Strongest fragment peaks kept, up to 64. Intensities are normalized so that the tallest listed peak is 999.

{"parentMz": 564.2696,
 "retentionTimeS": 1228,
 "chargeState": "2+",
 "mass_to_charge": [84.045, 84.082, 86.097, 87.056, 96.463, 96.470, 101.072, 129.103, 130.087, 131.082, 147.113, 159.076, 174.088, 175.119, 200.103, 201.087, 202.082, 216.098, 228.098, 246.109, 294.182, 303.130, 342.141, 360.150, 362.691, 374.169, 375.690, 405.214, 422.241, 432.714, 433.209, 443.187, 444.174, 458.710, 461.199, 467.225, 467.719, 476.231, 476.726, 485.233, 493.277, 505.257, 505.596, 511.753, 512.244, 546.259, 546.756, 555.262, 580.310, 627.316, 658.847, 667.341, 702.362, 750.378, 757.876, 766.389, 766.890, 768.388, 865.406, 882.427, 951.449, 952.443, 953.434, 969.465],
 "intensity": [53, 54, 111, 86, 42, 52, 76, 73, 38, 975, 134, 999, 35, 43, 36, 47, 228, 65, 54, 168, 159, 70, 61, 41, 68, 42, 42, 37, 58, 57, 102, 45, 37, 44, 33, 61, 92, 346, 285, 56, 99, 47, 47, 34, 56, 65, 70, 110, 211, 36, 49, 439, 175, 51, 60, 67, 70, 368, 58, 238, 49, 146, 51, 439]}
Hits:
  SASNTSSAQFK 0.99
PTMs: none
Precursor mass error: -0.7 ppm
Bonds covered: 9 of 10
Protein: Carnitine O-palmitoyltransferase (WBGene00099506, A0A8R1U8Q9)
Residues: 1044-1054
Peaks accounted for: 84.045 = imm Q-17, 84.082 = imm K-17, 87.056 = imm N, 101.072 = imm Q, 129.103 = y1-18, 130.087 = y1-17, 131.082 = a2, 147.113 = y1, 159.076 = b2, 174.088 = internal SN-28, 200.103 = internal AQ, 202.082 = internal SN, 216.098 = internal NT, 228.098 = b3-18, 246.109 = b3, 294.182 = y2, 303.130 = internal SNT, 342.141 = b4-18, 360.150 = b4, 374.169 = internal ASNT, 375.690 = y7-18(2+), 405.214 = y3-17, 422.241 = y3, 432.714 = y8-18(2+), 433.209 = y8-17(2+), 443.187 = b5-18, 444.174 = b5-17, 461.199 = b5, 476.231 = y9-18(2+), 476.726 = y9-17(2+), 485.233 = y9(2+), 493.277 = y4, 511.753 = y10-18(2+), 512.244 = y10-17(2+), 555.262 = precursor-18(2+), 580.310 = y5, 667.341 = y6, 750.378 = y7-18, 768.388 = y7, 865.406 = y8-17, 882.427 = y8, 951.449 = y9-18, 952.443 = y9-17, 969.465 = y9

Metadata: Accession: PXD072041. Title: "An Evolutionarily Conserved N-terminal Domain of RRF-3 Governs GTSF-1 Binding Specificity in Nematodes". Species listed for the study: Caenorhabditis briggsae and Pristionchus pacificus. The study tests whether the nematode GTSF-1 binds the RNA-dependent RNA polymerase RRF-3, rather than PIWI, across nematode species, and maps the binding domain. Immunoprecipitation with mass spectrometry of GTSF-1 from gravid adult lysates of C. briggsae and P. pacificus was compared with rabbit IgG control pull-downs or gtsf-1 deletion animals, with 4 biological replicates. The sample: material: whole animals (gravid adults); genotype: wild type; treatment: IgG control (rabbit IgG); time: adult; extract: immunoprecipitation. Digestion protease: trypsin. Precursors were fragmented using HCD; instrument: Q Exactive Plus.